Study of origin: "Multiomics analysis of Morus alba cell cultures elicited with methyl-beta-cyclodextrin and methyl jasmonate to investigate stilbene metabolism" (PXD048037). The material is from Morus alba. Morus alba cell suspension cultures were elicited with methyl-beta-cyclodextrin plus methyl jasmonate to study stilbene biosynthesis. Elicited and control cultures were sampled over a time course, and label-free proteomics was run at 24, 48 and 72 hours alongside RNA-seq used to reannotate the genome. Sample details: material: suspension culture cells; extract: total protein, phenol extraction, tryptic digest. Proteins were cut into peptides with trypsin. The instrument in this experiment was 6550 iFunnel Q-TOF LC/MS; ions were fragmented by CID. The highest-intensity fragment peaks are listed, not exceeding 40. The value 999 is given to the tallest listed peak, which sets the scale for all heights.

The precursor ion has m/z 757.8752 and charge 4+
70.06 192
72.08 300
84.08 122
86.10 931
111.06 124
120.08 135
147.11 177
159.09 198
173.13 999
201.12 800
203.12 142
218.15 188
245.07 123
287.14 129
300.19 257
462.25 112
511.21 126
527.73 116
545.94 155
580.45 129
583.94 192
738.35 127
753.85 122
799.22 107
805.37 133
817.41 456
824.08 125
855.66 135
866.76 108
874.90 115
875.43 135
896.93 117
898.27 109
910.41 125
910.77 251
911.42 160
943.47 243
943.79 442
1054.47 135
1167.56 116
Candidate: TVVMQSTIGDLIDPAGWAEWDKDFALK, carrying a sodium ion in place of a proton (+21.982 Da) at an undetermined site
Est. probability: 0.40
Peak identities: immonium P = 70.06, immonium V = 72.08, immonium L/I = 86.10, immonium F = 120.08, y(1) = 147.11, immonium W = 159.09, a(2) = 173.13, b(2) = 201.12, b(3) = 300.19, y(14)++ = 817.41, y(22)+++ = 824.08, y(23)+++ = 866.76, y(15)++ = 874.90, y(25)+++ = 943.47, b(10) = 1054.47, b(11) = 1167.56